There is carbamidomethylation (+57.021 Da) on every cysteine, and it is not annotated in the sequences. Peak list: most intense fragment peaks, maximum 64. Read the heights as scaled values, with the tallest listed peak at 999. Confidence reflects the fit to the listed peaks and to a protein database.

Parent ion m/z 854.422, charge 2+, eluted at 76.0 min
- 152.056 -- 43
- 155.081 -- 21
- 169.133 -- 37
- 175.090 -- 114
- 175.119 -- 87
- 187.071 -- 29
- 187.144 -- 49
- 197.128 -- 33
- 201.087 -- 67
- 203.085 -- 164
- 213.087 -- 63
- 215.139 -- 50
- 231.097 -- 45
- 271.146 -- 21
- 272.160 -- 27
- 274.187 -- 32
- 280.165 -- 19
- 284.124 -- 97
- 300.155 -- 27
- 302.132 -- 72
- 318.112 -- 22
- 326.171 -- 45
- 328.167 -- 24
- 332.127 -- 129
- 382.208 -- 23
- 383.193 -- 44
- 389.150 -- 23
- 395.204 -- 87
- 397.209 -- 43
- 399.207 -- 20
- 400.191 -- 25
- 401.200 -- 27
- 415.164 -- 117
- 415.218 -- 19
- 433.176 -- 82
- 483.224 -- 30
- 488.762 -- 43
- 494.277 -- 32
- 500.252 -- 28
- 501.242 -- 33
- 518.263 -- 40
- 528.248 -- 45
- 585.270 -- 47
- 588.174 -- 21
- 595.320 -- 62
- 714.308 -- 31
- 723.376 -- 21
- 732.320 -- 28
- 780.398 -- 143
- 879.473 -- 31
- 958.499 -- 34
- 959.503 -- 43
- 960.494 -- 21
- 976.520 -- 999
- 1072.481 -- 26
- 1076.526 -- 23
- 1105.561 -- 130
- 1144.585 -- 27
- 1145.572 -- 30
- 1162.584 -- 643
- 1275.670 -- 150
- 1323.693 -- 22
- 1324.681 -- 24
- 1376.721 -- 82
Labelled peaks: PV-CO internal (169.133) | a2+ (175.090) | y1+ (175.119) | GE internal (187.071) | TL-CO internal (187.144) | PV internal (197.128) | AE internal (201.087) | b2+ (203.085) | ET-H2O internal (213.087) | TL internal (215.139) | ET internal (231.097) | TLG internal (272.160) | GEP internal (284.124) | LGE internal (300.155) | AET internal (302.132) | EPV internal (326.171) | b3+ (332.127) | PVGQ internal (382.208) | GEPV internal (383.193) | y3+ (395.204) | LGEP internal (397.209) | ETLG internal (401.200) | b4-H2O+ (415.164) | AETL internal (415.218) | b4+ (433.176) | y9++ (488.762) | y4+ (494.277) | b5-H2O+ (528.248) | b6-H2O+ (585.270) | y5+ (595.320) | b7-H2O+ (714.308) | y6+ (723.376) | b7+ (732.320) | y7+ (780.398) | y8+ (879.473) | y9-H2O+ (958.499) | y9-NH3+ (959.503) | y9+ (976.520) | y10+ (1105.561) | y11-H2O+ (1144.585) | y11+ (1162.584) | y12+ (1275.670) | y13+ (1376.721)
Top hit: MAETLGEPVGQTVGYR
Match confidence: 99%
Calculated mass: 1706.8298 Da | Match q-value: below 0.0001 | Organism: Ruegeria pomeroyi | Order taken from the database: M1-A2, G14-Y15

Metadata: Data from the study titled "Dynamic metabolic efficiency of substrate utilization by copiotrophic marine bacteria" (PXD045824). The study covers Alteromonas macleodii and Ruegeria pomeroyi DSS-3. Experimental condition: strain: DSS-3; material: cells; medium: glucose + acetate. Enzymatic digestion was performed using trypsin. The peptides were measured on Orbitrap Fusion.